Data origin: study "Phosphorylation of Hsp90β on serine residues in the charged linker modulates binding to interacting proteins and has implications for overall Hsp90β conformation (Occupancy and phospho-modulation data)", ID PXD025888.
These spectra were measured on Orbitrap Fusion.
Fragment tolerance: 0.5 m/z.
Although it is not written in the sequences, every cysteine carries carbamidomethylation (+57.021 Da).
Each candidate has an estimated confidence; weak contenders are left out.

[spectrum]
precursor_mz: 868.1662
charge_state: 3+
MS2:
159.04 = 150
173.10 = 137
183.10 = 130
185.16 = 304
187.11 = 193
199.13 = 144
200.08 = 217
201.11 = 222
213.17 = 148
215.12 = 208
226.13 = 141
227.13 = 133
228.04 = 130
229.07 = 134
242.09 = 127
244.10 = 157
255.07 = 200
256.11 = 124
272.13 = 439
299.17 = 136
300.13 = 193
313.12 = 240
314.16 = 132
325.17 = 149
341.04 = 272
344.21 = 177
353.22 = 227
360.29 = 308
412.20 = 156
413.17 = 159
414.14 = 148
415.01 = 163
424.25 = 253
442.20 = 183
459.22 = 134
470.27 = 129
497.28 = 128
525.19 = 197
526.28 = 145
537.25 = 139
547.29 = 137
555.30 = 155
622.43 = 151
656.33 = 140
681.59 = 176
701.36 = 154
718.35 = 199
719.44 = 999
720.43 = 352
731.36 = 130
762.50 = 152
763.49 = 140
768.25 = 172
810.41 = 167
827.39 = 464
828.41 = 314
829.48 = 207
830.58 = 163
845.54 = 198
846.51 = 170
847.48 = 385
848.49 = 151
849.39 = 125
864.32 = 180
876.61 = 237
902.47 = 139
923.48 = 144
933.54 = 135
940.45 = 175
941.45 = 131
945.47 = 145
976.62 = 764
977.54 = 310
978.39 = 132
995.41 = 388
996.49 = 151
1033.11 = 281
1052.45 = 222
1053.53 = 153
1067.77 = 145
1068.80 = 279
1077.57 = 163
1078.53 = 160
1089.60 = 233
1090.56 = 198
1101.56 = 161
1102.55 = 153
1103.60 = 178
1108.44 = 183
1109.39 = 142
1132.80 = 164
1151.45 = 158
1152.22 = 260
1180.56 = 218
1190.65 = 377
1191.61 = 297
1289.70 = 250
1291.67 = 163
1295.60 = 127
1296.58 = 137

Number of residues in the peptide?
23 residues.

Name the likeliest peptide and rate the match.
ELQALYALQALVVTLEQPPNLLR[Label:13C(6)15N(4)]
Confidence: confident

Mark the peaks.
  185.16 y1+
  622.43 y5+
  719.44 y6+
  360.29 y6++
  847.48 y7+
  976.62 y8+
  1089.60 y9+
  1190.65 y10+
  1289.70 y11+
  442.20 b4+
  555.30 b5+
  718.35 b6+
  902.47 b8+
  1101.56 b10+
  537.25 b5-H2O+
  215.12 a2+
  424.25 b4-H2O+ or y7++
  701.36 b6-NH3+ or y6-H2O+
  720.43 y6+ isotope
  848.49 y7+ isotope
  977.54 y8+ isotope
  1090.56 y9+ isotope
  1191.61 y10+ isotope

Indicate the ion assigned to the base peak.
The ion y6+ gives the peak at m/z 719.44; it corresponds to the last 6 residues (PPNLLR), charge 1+.